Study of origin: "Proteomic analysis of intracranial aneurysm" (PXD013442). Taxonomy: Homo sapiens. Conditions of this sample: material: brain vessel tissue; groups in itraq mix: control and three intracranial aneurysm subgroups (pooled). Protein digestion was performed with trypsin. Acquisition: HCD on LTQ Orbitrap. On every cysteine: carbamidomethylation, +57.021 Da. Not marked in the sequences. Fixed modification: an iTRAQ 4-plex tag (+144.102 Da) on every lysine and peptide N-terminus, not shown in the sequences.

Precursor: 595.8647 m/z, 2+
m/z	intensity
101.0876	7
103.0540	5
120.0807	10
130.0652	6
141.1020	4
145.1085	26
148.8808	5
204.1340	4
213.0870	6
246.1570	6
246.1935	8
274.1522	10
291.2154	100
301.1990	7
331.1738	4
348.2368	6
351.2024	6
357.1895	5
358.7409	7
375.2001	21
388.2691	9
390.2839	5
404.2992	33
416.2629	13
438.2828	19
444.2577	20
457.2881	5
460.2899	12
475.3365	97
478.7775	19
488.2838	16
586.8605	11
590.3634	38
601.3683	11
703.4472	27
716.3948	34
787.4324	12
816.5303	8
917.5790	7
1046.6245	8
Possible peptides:
#1 ETLLDAIK, confident, 99%
Mods: only the fixed ones; Theoretical neutral mass: 1189.7162 Da; Precursor mass error: -1.1 ppm; Matched intensity: 72%; Bonds covered: 7 of 7; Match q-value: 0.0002; Protein: Collagen alpha-1(XIV) chain (COL14A1, Q05707); Organism: Homo sapiens; Precursor neutral mass: 1189.715 Da
Identified fragments: 145.1085 is whole tag; 246.1570 is a1; 274.1522 is b1; 291.2154 is y1; 357.1895 is b2-H2O; 375.2001 is b2; 404.2992 is y2; 460.2899 is a3; 475.3365 is y3; 488.2838 is b3; 586.8605 is p-H2O^2; 590.3634 is y4; 601.3683 is b4; 703.4472 is y5; 716.3948 is b5; 787.4324 is b6; 816.5303 is y6; 917.5790 is y7